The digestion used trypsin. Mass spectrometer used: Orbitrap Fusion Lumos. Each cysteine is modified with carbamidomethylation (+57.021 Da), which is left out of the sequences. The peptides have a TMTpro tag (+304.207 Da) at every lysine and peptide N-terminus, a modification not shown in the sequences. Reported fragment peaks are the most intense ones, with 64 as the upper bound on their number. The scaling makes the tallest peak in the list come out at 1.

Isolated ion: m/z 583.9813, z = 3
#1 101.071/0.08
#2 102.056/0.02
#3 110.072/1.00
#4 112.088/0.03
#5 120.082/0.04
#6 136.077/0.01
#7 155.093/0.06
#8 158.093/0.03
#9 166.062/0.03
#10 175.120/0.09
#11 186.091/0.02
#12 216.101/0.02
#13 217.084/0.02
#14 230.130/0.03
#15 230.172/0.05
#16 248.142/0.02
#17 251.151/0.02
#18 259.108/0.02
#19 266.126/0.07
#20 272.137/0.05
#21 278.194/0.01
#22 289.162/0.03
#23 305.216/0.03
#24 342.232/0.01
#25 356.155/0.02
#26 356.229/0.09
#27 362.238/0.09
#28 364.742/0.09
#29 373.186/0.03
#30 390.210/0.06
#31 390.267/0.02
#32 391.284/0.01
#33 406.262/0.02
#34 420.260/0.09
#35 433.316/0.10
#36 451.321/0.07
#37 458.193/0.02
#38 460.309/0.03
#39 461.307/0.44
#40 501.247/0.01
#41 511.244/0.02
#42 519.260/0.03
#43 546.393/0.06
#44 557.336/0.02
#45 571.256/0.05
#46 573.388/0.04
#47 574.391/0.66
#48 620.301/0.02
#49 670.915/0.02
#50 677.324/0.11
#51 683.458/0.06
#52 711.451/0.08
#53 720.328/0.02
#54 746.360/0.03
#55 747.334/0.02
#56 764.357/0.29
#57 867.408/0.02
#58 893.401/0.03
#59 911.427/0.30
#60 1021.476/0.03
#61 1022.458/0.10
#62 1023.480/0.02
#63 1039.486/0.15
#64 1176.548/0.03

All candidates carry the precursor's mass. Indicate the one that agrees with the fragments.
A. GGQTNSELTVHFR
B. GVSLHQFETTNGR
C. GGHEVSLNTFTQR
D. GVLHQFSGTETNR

It's D: GVLHQFSGTETNR. Count the b and y ions that match: 3 for A, 4 for B, 2 for C and 16 for D.

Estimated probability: 99%
Peak identities: 101.071 [Imm-Q] | 102.056 [Imm-E] | 110.072 [Imm-H] | 112.088 [Imm-R-17] | 120.082 [Imm-F] | 158.093 [y1-17] | 175.120 [y1] | 216.101 [internal-TN] | 251.151 [internal-LH] | 266.126 [internal-HQ] | 272.137 [y2-17] | 289.162 [y2] | 305.216 [intact tag] | 356.229 [b4(2+)] | 362.238 [b1] | 373.186 [y3-17] | 390.210 [y3] | 420.260 [b5(2+)] | 433.316 [a2] | 461.307 [b2] | 501.247 [y4-18] | 511.244 [y9-18(2+)] | 519.260 [y4] | 546.393 [a3] | 574.391 [b3] | 620.301 [y5] | 677.324 [y6] | 683.458 [a4] | 711.451 [b4] | 747.334 [y7-17] | 764.357 [y7] | 911.427 [y8] | 1021.476 [y9-18] | 1022.458 [y9-17] | 1039.486 [y9] | 1176.548 [y10]